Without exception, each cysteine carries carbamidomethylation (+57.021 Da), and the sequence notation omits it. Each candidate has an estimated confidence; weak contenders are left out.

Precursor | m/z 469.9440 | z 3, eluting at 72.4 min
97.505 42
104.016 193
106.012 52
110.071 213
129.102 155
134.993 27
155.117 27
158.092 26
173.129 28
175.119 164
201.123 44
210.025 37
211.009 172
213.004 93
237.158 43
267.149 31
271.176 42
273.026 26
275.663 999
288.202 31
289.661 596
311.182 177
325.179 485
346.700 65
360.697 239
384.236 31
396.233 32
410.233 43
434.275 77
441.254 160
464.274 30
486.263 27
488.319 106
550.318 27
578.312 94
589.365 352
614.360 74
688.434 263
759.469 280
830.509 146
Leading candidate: GRGIGHAAVTSILR
How sure: 0.99
Elemental formula: C60H106N22O17
Calculated mass: 1406.8106 Da
Precursor mass error: -0.3 ppm
Intensity explained: 59%
Backbone bonds with an ion: 9 of 13
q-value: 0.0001
Assignments: 175.119 [y1 +R]; 288.202 [y2 +L]; 488.319 [y4 +SI]; 589.365 [y5 +T]; 688.434 [y6 +V]; 759.469 [y7 +A]; 830.509 [y8 +A]; 384.236 [b4]; 441.254 [b5 +G]; 578.312 [b6 +H]; 289.661 [b6++]; 325.179 [b7++ +A]; 360.697 [b8++ +A]; 410.233 [b9++ +V]; 158.092 [y1-NH3]; 271.176 [y2-NH3]; 550.318 [a6]; 173.129 [int VT-CO]; 201.123 [int VT]; 110.071 [imm(H)]

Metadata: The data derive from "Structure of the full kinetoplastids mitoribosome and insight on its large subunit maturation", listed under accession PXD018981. Species listed for the study: Leishmania tarentolae and Trypanosoma cruzi cruzi. Proteolytic enzyme: trypsin. Instrument | Q Exactive.